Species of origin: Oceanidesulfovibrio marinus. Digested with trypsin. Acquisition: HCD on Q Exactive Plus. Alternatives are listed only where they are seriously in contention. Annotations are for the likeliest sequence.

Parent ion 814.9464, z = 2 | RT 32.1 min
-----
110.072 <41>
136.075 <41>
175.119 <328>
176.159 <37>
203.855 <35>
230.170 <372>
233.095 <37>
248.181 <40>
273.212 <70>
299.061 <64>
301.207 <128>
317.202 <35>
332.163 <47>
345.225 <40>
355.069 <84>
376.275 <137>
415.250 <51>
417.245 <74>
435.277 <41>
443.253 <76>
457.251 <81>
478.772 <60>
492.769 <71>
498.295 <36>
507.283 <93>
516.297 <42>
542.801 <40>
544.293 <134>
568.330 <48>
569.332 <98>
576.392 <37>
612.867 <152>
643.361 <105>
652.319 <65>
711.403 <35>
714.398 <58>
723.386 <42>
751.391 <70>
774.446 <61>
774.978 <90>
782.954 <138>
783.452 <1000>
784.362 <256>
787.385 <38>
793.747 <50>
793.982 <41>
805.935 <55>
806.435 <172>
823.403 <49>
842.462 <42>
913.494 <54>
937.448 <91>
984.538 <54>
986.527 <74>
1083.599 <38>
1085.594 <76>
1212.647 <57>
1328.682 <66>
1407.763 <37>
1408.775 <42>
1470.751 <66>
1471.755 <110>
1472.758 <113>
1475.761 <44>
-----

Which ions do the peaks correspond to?
y1 175.12
y3 417.25
y9 986.53
y10 1085.59
y12 1328.68
b1 301.21
b2 415.25
b3 544.29
b4 643.36
b5 714.40
b6 842.46
b7 913.49
b8 984.54
b9 1083.60
b10 1212.65
a1 273.21
a3 516.30
prec-H2O(2+) 805.94
prec-NH3(2+) 806.44
tag ion 230.17

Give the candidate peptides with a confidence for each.
1) [+229.1629]-ANEVAQAAVEIER [high]

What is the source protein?
Rubrerythrin (E8L03_07160, A0ABX6NIU7), residues 6 to 18; number of other genes with the same peptide: 1.

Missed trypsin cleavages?
None.

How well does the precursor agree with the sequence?
Expected m/z 814.9439; deviation +3.1 ppm.

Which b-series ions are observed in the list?
b1, b2, b3, b4, b5, b6, b7, b8, b9 and b10.